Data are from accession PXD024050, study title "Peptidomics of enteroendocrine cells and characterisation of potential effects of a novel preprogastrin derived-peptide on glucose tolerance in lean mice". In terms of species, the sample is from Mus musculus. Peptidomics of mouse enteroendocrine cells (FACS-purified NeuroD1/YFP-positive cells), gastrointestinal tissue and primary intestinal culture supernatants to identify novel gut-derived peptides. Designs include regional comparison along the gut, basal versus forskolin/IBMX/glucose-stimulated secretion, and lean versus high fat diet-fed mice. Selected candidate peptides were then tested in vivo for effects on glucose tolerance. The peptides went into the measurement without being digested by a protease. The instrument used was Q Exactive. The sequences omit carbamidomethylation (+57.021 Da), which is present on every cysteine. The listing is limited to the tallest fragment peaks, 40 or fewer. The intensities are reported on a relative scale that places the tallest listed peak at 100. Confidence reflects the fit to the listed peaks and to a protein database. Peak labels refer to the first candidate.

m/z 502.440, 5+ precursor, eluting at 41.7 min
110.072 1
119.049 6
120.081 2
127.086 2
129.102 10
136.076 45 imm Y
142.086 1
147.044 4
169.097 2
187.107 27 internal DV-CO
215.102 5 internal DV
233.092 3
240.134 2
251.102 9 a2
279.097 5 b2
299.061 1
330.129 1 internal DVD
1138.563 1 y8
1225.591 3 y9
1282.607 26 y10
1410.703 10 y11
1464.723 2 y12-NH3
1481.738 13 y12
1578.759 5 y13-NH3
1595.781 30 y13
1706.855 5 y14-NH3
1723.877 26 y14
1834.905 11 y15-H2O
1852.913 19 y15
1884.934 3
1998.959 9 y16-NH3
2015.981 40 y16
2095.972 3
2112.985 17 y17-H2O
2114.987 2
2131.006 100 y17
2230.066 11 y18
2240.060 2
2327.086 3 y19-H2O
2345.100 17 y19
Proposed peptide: YDVDYEKNAKGSNYWRNRVM
Certainty: 99%
Other candidates: -
PTMs: none
Cleavages seen: 12 of 19
Organism: Mus musculus
Precursor neutral mass: 2507.164 Da
Stretches of unproven order: N13-M20